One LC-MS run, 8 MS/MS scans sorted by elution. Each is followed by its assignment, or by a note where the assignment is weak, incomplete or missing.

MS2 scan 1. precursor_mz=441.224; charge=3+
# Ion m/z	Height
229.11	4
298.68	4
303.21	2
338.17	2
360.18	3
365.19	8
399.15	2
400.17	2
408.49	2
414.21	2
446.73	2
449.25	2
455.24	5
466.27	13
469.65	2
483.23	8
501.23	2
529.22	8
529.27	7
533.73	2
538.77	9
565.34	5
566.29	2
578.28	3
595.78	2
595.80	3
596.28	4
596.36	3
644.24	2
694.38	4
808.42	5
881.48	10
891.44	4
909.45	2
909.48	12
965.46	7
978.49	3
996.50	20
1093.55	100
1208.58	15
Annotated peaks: 303.21: y2+ +RK | 466.27: y3+ +Y | 565.34: y4+ +V | 694.38: y5+ +E | 808.42: y6+ +N | 909.48: y7+ +T | 455.24: y7++ | 996.50: y8+ +S | 1093.55: y9+ +P | 365.19: y9+++ | 1208.58: y10+ +D | 229.11: b2+ +LD | 449.25: y3-NH3+ | 446.73: y7-NH3++ | 978.49: y8-H2O+ | 538.77: y9-NH3++ | 595.78: y10-H2O++ | 596.28: y10-NH3++ | 529.22: internal PSTNE
Top hit: LDPSTNEVYRK
Reliability: 99%
Intensity explained: 75%; Precursor neutral mass: 1320.650 Da

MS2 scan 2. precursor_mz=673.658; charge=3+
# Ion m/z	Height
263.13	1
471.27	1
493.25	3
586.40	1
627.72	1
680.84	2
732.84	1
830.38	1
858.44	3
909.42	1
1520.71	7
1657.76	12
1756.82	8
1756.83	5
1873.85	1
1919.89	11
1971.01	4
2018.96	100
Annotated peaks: 493.25: y10++ | 680.84: y13++ +FLD | 1520.71: y14+ +C[+57.0215] | 1756.83: y16+ +VH | 1919.89: y17+ +Y | 1657.76: b14+ | 2018.96: precursor+
Top hit: VYVHC[+57.0215]FLDGRDTPPASGK
Reliability: 90%
Intensity explained: 85%; Precursor neutral mass: 2017.952 Da

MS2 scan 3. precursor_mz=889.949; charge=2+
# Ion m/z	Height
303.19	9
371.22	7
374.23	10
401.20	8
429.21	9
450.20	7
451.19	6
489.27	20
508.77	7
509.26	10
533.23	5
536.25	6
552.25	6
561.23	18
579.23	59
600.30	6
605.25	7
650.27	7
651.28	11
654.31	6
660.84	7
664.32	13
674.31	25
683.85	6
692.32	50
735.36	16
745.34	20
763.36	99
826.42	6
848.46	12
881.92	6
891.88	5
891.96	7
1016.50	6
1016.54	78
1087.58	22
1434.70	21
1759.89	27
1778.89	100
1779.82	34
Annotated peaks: 489.27: y5+ | 848.46: y8+ +M[+15.9949]LV | 1016.54: y10+ +PA | 508.77: y10++ | 1087.58: y11+ +A | 450.20: b5+ | 579.23: b6+ +E | 692.32: b7+ +I | 763.36: b8+ +A | 561.23: b6-H2O+ | 674.31: b7-H2O+ | 745.34: b8-H2O+ | 664.32: a7+ | 735.36: a8+ | 1778.89: precursor+ | 401.20: internal TGEI
Top hit: GAYTGEIAPAM[+15.9949]LVDAGVK
Reliability: 90%
Intensity explained: 71%; Precursor neutral mass: 1777.883 Da

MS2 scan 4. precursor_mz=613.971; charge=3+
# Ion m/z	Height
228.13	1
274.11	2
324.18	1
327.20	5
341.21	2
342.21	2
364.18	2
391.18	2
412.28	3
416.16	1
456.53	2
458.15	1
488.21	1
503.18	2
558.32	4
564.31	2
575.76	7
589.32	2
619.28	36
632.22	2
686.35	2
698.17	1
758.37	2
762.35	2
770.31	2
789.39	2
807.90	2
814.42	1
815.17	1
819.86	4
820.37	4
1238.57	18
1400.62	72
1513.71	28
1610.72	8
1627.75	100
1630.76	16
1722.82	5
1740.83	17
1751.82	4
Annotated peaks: 575.76: y8++ | 619.28: y9++ +S | 1400.62: y10+ +Y | 1513.71: y11+ +I | 1627.75: y12+ +N | 1740.83: y13+ +I | 327.20: b3+ +VIN | 1610.72: y12-NH3+ | 1722.82: y13-H2O+ | 341.21: internal INI | 364.18: internal IYS | 503.18: internal SWND
Top hit: VINIYSWNDEFRQR
Reliability: 90%
Intensity explained: 76%; Precursor neutral mass: 1838.891 Da

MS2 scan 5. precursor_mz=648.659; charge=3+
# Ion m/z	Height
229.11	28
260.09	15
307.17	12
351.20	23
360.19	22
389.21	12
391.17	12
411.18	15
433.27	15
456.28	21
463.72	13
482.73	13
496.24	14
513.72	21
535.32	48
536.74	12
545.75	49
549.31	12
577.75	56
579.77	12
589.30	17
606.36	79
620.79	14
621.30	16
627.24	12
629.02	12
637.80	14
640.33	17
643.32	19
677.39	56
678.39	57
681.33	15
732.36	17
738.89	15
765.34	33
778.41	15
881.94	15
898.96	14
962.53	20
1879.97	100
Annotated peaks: 351.20: y3+ +GFK | 535.32: y5+ +AI | 606.36: y6+ +A | 677.39: y7+ +A | 962.53: y10+ +GDI | 898.96: y17++ | 732.36: b6+ | 577.75: b10++ | 482.73: b8-H2O++ | 260.09: internal SGD | 456.28: internal LDKV
Top hit: M[+15.9949]ELDKVYSGDIAAAIGFK
Reliability: 90%
Intensity explained: 37%; Precursor neutral mass: 1942.955 Da

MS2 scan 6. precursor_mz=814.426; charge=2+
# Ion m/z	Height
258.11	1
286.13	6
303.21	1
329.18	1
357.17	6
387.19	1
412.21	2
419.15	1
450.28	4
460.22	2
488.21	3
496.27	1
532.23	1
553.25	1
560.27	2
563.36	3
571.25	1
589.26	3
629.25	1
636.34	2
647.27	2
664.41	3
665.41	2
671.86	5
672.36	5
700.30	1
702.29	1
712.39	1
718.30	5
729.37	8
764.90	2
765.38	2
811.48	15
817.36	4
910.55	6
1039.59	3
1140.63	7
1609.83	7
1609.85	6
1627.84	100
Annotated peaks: 303.21: y2+ +KR | 450.28: y3+ +F | 563.36: y4+ +L | 664.41: y5+ +T | 811.48: y6+ +F | 910.55: y7+ +V | 1039.59: y8+ +E | 1140.63: y9+ +T | 636.34: y10++ +M | 671.86: y11++ +A | 729.37: y12++ +D | 764.90: y13++ +A | 286.13: b3+ +VAD | 357.17: b4+ +A | 488.21: b5+ +M | 589.26: b6+ +T | 718.30: b7+ +E | 817.36: b8+ +V | 571.25: b6-H2O+ | 700.30: b7-H2O+ | 329.18: a4+ | 460.22: a5+ | 1627.84: precursor+ | 258.11: internal ADA | 672.36: y11++ isotope
Top hit: VADAMTEVFTLFKR
Reliability: 50%
Alternative assignments: VADAMTEVFTIFKR - 50%
The I/L forms fit the peaks equally well.
Precursor neutral mass: 1626.837 Da

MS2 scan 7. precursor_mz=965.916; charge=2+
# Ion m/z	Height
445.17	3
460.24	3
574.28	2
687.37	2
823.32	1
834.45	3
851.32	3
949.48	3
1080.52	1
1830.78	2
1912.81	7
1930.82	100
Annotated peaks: 460.24: y4+ | 574.28: y5+ +N | 687.37: y6+ +L | 834.45: y7+ +F | 949.48: y8+ +D | 1080.52: y9+ +M | 445.17: b4+ | 851.32: b7+ +ENY | 823.32: a7+ | 1930.82: precursor+
Top hit: TPDMENYMDFLNGEVR
Reliability: 90%
Intensity explained: 93%; Precursor neutral mass: 1929.817 Da

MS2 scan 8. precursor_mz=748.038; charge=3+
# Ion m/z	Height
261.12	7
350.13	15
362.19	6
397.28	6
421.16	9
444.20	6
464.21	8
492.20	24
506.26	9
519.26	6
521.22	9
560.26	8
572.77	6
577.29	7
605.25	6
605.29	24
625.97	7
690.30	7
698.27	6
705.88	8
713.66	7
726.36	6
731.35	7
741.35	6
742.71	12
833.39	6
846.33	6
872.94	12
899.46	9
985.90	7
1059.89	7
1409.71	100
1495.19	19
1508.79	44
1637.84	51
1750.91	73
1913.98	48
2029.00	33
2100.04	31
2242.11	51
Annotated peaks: 899.46: y8+ | 1409.71: y12+ | 1508.79: y13+ +V | 1637.84: y14+ +E | 1750.91: y15+ +L | 1913.98: y16+ +Y | 2029.00: y17+ +D | 2100.04: y18+ +A | 492.20: b5+ | 605.29: b6+ +L | 833.39: b8+ +EV | 2242.11: precursor+ | 521.22: internal DYLE
Top hit: AAADYLEVPLYHYLGGFNTK
Reliability: 90%
Intensity explained: 70%; Precursor neutral mass: 2241.092 Da

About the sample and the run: The sample was digested using trypsin.